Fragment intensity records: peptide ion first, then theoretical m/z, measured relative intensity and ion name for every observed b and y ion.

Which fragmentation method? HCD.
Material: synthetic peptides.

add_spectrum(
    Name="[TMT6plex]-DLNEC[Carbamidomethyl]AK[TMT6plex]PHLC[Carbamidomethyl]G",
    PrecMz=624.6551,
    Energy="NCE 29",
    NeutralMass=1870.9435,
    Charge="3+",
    data=[(236.07,5.3,"y2"),(345.20,5.3,"b1"),(349.15,7.9,"y3"),(458.28,7.9,"b2"),(486.21,2.6,"y4"),(572.32,2.6,"b3"),(583.27,23.7,"y5"),(586.30,2.6,"y8++"),(645.35,100.0,"b7++"),(701.37,5.3,"b4"),(762.41,15.8,"b9++")]
)

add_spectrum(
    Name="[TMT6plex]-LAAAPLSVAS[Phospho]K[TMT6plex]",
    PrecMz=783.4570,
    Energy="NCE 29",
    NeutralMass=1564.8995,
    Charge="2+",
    data=[(343.25,38.0,"b1"),(376.28,44.0,"y1"),(414.29,36.0,"b2"),(485.33,56.0,"b3"),(543.27,3.0,"y2"),(556.37,100.0,"b4"),(653.42,2.0,"b5"),(766.50,12.0,"b6"),(800.41,3.0,"y5"),(853.53,9.0,"b7"),(952.60,8.0,"b8"),(1010.55,14.0,"y7"),(1023.64,8.0,"b9"),(1152.62,3.0,"y9"),(1223.66,4.0,"y10")]
)

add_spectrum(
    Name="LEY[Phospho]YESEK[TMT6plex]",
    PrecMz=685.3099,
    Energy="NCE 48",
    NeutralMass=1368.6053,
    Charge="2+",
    data=[(243.13,100.0,"b2"),(376.28,79.0,"y1"),(486.16,32.0,"b3"),(505.32,29.0,"y2"),(592.35,70.0,"y3"),(721.39,28.0,"y4"),(884.46,9.0,"y5")]
)

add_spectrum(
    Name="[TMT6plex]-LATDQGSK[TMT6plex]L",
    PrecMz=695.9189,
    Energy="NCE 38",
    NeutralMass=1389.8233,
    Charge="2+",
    data=[(343.25,75.0,"b1"),(414.29,40.0,"b2"),(489.36,15.0,"y2"),(515.34,15.0,"b3"),(576.39,10.0,"y3"),(630.37,100.0,"b4"),(633.41,25.0,"y4"),(758.42,10.0,"b5"),(761.47,45.0,"y5"),(815.45,5.0,"b6"),(876.50,15.0,"y6"),(902.48,5.0,"b7"),(977.55,15.0,"y7"),(1048.58,30.0,"y8")]
)

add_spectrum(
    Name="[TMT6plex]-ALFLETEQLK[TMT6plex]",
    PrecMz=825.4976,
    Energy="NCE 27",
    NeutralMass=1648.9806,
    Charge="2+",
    data=[(301.21,60.0,"b1"),(376.28,77.0,"y1"),(414.29,77.0,"b2"),(489.36,36.0,"y2"),(561.36,74.0,"b3"),(617.42,45.0,"y3"),(674.44,57.0,"b4"),(746.46,31.0,"y4"),(803.49,100.0,"b5"),(847.51,74.0,"y5"),(904.53,23.0,"b6"),(976.55,59.0,"y6"),(1033.58,34.0,"b7"),(1089.64,60.0,"y7"),(1161.64,38.0,"b8"),(1236.70,65.0,"y8"),(1274.72,40.0,"b9"),(1349.79,41.0,"y9")]
)

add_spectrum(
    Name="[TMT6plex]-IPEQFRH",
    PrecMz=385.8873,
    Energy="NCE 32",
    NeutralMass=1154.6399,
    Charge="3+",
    data=[(156.08,12.0,"y1"),(312.18,5.0,"y2"),(343.25,100.0,"b1"),(407.20,2.0,"y6++"),(440.31,1.0,"b2"),(459.25,16.0,"y3"),(500.79,2.0,"b6++"),(569.35,12.0,"b3"),(587.30,11.0,"y4"),(697.41,1.0,"b4"),(716.35,3.0,"y5")]
)

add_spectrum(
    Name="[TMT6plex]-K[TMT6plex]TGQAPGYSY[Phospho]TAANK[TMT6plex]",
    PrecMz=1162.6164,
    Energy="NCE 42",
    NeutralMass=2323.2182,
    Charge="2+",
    data=[(376.28,74.0,"y1"),(490.32,61.0,"y2"),(549.84,8.0,"b7++"),(561.36,54.0,"y3"),(587.43,94.0,"b1"),(631.37,9.0,"b8++"),(632.39,32.0,"y4"),(674.88,7.0,"b9++"),(688.48,23.0,"b2"),(733.44,22.0,"y5"),(745.50,33.0,"b3"),(873.56,100.0,"b4"),(944.59,49.0,"b5"),(976.47,3.0,"y6"),(1063.50,6.0,"y7"),(1098.67,7.0,"b7"),(1226.57,3.0,"y8"),(1261.73,4.0,"b8"),(1348.76,3.0,"b9"),(1380.64,8.0,"y10")]
)

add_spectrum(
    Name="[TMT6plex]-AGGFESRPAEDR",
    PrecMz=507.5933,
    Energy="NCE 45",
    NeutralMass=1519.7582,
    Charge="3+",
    data=[(120.08,48.0,"imm F"),(175.12,100.0,"y1"),(290.15,35.0,"y2"),(294.14,6.0,"y5++"),(301.21,10.0,"b1"),(358.23,10.0,"b2"),(415.25,43.0,"b3"),(415.71,12.0,"y7++"),(419.19,5.0,"y3"),(467.75,4.0,"b7++"),(490.23,14.0,"y4"),(562.32,29.0,"b4"),(587.28,62.0,"y5"),(610.79,3.0,"y11++"),(673.83,2.0,"b11++"),(691.36,16.0,"b5"),(778.39,4.0,"b6")]
)

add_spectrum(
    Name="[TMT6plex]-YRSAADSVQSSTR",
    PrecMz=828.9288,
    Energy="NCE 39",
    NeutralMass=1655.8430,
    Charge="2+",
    data=[(175.12,42.0,"y1"),(276.17,6.0,"y2"),(363.20,4.0,"y3"),(393.23,8.0,"b1"),(447.24,18.0,"b6++"),(450.23,7.0,"y4"),(490.75,6.0,"b7++"),(540.29,10.0,"b8++"),(549.33,12.0,"b2"),(604.32,20.0,"b9++"),(632.82,5.0,"y12++"),(647.83,7.0,"b10++"),(677.36,8.0,"y6"),(691.35,3.0,"b11++"),(741.87,11.0,"b12++"),(764.39,100.0,"y7"),(879.42,5.0,"y8"),(893.47,66.0,"b6"),(950.45,6.0,"y9"),(1021.49,11.0,"y10"),(1079.57,5.0,"b8"),(1108.52,15.0,"y11"),(1207.63,4.0,"b9"),(1482.74,8.0,"b12")]
)

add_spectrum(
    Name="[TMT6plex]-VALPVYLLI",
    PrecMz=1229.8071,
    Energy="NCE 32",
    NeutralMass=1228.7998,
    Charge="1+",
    data=[(329.24,22.0,"b1"),(400.28,72.0,"b2"),(513.36,100.0,"b3"),(610.41,7.0,"b4"),(709.48,33.0,"b5"),(717.45,4.0,"y6"),(872.54,33.0,"b6"),(985.63,25.0,"b7"),(1098.71,10.0,"b8")]
)

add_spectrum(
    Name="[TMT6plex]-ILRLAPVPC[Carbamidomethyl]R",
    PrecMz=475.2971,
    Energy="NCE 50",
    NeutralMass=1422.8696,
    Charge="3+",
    data=[(175.12,89.0,"y1"),(306.72,64.0,"b3++"),(335.15,12.0,"y2"),(343.25,100.0,"b1"),(363.27,14.0,"b4++"),(398.78,29.0,"b5++"),(432.20,62.0,"y3"),(447.31,17.0,"b6++"),(456.34,47.0,"b2"),(531.27,8.0,"y4"),(612.44,7.0,"b3"),(628.32,30.0,"y5"),(699.36,12.0,"y6"),(796.56,3.0,"b5"),(812.44,8.0,"y7")]
)

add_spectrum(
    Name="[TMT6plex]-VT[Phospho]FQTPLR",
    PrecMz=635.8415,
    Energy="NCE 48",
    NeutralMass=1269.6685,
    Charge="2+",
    data=[(175.12,100.0,"y1"),(288.20,3.0,"y2"),(329.24,37.0,"b1"),(385.26,29.0,"y3"),(486.30,7.0,"y4"),(614.36,4.0,"y5"),(761.43,10.0,"y6")]
)

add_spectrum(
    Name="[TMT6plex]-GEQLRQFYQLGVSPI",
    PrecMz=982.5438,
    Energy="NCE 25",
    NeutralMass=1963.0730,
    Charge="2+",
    data=[(229.15,23.0,"y2"),(316.19,17.0,"y3"),(416.23,3.0,"b2"),(472.28,2.0,"y5"),(585.36,4.0,"y6"),(657.38,1.0,"b4"),(690.37,5.0,"b9++"),(746.91,16.0,"b10++"),(775.42,12.0,"b11++"),(813.48,2.0,"b5"),(824.95,62.0,"b12++"),(868.47,100.0,"b13++"),(917.00,1.0,"b14++"),(1088.60,3.0,"b7"),(1251.67,1.0,"b8"),(1379.73,2.0,"b9"),(1492.81,2.0,"b10"),(1549.83,2.0,"b11")]
)

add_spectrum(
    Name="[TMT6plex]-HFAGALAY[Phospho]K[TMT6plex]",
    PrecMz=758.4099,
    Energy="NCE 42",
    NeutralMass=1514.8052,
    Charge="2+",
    data=[(321.68,3.0,"b4++"),(367.23,100.0,"b1"),(376.28,38.0,"y1"),(514.30,37.0,"b2"),(585.33,23.0,"b3"),(619.31,23.0,"y2"),(642.36,26.0,"b4"),(690.34,26.0,"y3"),(713.39,32.0,"b5"),(803.43,13.0,"y4"),(826.48,18.0,"b6"),(874.46,8.0,"y5"),(897.51,16.0,"b7"),(931.49,16.0,"y6"),(1002.52,13.0,"y7"),(1149.59,14.0,"y8")]
)